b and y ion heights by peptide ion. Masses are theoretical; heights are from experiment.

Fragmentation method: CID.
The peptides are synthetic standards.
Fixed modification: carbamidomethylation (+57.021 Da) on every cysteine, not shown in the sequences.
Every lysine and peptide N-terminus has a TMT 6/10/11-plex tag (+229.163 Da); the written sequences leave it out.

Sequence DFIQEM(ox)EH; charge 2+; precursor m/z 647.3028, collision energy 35
1) 285.119:110 = y2
2) 345.197:190 = b1
3) 401.674:10 = y6++
4) 432.155:230 = y3
5) 492.266:190 = b2
6) 561.197:130 = y4
7) 605.350:420 = b3
8) 689.256:50 = y5
9) 733.408:470 = b4
10) 802.340:40 = y6
11) 862.451:550 = b5
12) 949.408:150 = y7
13) 1009.486:300 = b6
14) 1138.529:1000 = b7

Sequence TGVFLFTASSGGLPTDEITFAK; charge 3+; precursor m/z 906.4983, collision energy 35
1) 331.218:20 = b1
2) 376.276:250 = y1
3) 447.313:280 = y2
4) 487.308:40 = b3
5) 526.795:30 = y7++
6) 594.381:170 = y3
7) 625.845:470 = y9++
8) 634.376:70 = b4
9) 682.387:80 = y10++
10) 695.429:190 = y4
11) 710.898:90 = y11++
12) 739.409:60 = y12++
13) 747.460:150 = b5
14) 782.925:60 = y13++
15) 808.513:70 = y5
16) 826.441:40 = y14++
17) 861.959:130 = y15++
18) 894.529:250 = b6
19) 937.556:30 = y6
20) 986.017:30 = y17++
21) 995.576:120 = b7
22) 1042.559:40 = y18++
23) 1052.583:50 = y7
24) 1066.613:170 = b8
25) 1116.094:20 = y19++
26) 1153.630:80 = y8
27) 1194.138:20 = y21++
28) 1240.677:40 = b10
29) 1250.683:1000 = y9
30) 1297.699:60 = b11
31) 1354.720:110 = b12
32) 1363.767:20 = y10
33) 1420.788:30 = y11
34) 1467.804:340 = b13
35) 1477.810:20 = y12
36) 1564.842:20 = y13

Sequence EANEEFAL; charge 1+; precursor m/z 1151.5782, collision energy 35
1) 359.213:60 = b1
2) 430.250:60 = b2
3) 544.293:130 = b3
4) 673.335:310 = b4
5) 802.378:780 = b5
6) 949.446:930 = b6
7) 1020.484:1000 = b7

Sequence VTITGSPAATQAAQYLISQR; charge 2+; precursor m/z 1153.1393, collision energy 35
1) 329.239:60 = b1
2) 390.210:90 = y3
3) 430.286:190 = b2
4) 503.294:70 = y4
5) 543.370:250 = b3
6) 616.378:110 = y5
7) 644.418:240 = b4
8) 701.440:210 = b5
9) 759.407:40 = y14++
10) 779.441:120 = y6
11) 788.472:500 = b6
12) 885.524:20 = b7
13) 907.500:110 = y7
14) 938.500:20 = y18++
15) 956.561:140 = b8
16) 978.537:170 = y8
17) 989.024:10 = y19++
18) 1027.599:160 = b9
19) 1049.574:170 = y9
20) 1128.646:80 = b10
21) 1177.632:100 = y10
22) 1256.705:80 = b11
23) 1278.680:210 = y11
24) 1327.742:100 = b12
25) 1349.717:170 = y12
26) 1398.779:60 = b13
27) 1420.754:70 = y13
28) 1517.807:1000 = y14
29) 1526.838:110 = b14
30) 1604.839:200 = y15
31) 1661.861:440 = y16
32) 1689.901:80 = b15
33) 1762.908:490 = y17
34) 1802.985:110 = b16
35) 1875.992:120 = y18
36) 1916.069:90 = b17
37) 1977.040:240 = y19

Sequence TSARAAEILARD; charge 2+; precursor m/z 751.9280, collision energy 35
1) 361.183:10 = y3
2) 394.219:10 = y7++
3) 418.250:10 = b2
4) 489.287:10 = b3
5) 515.298:20 = b8++
6) 543.307:20 = y10++
7) 571.840:80 = b9++
8) 587.351:210 = y5
9) 607.359:80 = b10++
10) 645.388:40 = b4
11) 685.409:1000 = b11++
12) 716.425:30 = b5
13) 787.431:40 = y7
14) 858.468:50 = y8
15) 916.505:220 = b7
16) 1029.589:20 = b8
17) 1142.673:30 = b9
18) 1213.710:50 = b10